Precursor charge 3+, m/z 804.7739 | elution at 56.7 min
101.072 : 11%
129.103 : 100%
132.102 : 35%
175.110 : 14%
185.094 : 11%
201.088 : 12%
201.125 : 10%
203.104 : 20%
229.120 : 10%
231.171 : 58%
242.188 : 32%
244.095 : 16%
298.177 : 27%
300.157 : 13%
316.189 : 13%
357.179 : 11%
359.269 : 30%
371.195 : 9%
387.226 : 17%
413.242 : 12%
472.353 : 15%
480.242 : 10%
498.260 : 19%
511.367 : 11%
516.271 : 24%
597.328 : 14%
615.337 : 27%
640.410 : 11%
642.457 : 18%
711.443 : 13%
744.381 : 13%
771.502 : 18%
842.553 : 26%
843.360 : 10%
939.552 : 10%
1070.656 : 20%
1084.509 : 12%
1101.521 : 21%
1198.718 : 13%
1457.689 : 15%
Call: TTIAEVENQDLQDLAEGLLKVI - confident
Modified residues: none
Formula: C105H178N26O38
Precursor error: +8.4 ppm
Share of listed intensity explained: 77%
Cleavages seen: 17 of 21
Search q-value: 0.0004
Cleavage: one end was not made by the enzyme
Stretches of unproven order: N8-D10, G17-L18
Fragment assignments:
132.102 y1
231.171 y2
359.269 y3
472.353 y4
642.457 y6
771.502 y7
842.553 y8
1070.656 y10
1198.718 y11
203.104 b2
316.189 b3
387.226 b4
516.271 b5
615.337 b6
744.381 b7
1101.521 b10
1457.689 b13
185.094 b2-18
298.177 b3-18
498.260 b5-18
597.328 b6-18
175.110 a2
201.088 internal AE
201.125 internal EV-28
229.120 internal EV
242.188 internal LK
244.095 internal EN
300.157 internal AEV
357.179 internal QDL
371.195 internal LAEG
413.242 internal IAEV
101.072 imm. Q

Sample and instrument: Sample species: Desulfofundulus sp. TPOSR. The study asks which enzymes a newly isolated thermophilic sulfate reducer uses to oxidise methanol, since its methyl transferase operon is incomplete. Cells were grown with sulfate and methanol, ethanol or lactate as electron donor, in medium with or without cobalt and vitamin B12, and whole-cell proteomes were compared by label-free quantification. The sample: strain: TPOSR (DSM 110707); genome: GCF_011393055.1; material: cells; treatment: methanol (20 mM) as electron donor; time: mid-exponential phase. The peptides come from proteins digested with trypsin. Fragmentation was carried out by HCD, with Orbitrap Exploris 480 as the instrument.